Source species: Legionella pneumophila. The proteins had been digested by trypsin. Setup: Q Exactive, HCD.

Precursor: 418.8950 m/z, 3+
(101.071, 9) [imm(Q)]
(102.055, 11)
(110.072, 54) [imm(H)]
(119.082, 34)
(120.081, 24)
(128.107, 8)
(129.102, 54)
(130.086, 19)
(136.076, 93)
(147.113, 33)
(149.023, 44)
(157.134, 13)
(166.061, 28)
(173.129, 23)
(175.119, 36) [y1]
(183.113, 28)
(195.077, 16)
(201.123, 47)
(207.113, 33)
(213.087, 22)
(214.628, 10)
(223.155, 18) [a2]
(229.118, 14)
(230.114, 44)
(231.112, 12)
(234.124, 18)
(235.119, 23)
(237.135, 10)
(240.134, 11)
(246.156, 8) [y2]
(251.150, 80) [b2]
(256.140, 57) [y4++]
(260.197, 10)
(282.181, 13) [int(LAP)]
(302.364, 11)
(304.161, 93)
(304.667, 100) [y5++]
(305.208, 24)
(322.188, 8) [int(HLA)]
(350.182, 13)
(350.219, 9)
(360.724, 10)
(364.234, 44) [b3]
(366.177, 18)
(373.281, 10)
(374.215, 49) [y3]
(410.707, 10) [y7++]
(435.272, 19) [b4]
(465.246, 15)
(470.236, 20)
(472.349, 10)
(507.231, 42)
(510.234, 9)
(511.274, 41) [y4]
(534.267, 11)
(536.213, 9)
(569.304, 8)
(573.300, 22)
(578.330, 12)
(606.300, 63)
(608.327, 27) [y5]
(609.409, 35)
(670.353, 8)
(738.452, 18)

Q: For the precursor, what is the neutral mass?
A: First m/z − 1.00728, then × 3: 1253.663 Da.

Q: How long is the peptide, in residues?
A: The peptide has 11 residues.

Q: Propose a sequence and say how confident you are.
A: LHLAPDPHQAR - 99%